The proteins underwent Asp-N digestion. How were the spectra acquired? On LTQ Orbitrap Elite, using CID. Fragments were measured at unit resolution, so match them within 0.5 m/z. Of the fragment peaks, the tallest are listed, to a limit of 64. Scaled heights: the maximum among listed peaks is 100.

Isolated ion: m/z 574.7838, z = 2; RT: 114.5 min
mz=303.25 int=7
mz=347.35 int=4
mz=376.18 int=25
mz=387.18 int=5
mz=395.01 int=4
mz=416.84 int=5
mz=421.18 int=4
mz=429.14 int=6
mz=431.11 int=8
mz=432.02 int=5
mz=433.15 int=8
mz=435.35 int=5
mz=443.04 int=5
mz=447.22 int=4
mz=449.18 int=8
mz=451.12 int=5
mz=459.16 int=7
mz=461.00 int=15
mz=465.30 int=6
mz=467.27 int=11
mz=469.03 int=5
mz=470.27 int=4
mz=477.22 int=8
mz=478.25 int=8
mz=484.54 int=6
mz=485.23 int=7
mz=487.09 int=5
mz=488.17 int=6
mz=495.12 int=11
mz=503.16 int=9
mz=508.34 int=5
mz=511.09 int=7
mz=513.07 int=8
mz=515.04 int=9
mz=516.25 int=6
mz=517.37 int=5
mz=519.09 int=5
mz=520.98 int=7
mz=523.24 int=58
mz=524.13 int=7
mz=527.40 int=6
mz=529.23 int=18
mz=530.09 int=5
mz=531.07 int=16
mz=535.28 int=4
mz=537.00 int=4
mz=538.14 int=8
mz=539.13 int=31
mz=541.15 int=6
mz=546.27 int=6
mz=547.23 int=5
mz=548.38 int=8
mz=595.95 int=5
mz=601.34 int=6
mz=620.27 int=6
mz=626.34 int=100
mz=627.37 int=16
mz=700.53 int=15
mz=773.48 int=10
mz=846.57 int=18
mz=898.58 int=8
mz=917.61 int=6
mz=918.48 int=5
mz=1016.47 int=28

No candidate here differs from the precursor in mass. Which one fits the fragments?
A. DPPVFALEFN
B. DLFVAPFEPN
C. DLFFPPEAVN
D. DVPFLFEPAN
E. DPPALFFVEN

C - DLFFPPEAVN. Matched b and y ions by option: 2 for A, 4 for B, 11 for C, 2 for D and 2 for E.

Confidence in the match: confident
Annotation: y3 at 303.25 | y5 at 529.23 | y6 at 626.34 | y7 at 773.48 | b3 at 376.18 | b4 at 523.24 | b5 at 620.27 | b9 at 1016.47 | b4 isotope at 524.13 | y5 isotope at 530.09 | y6 isotope at 627.37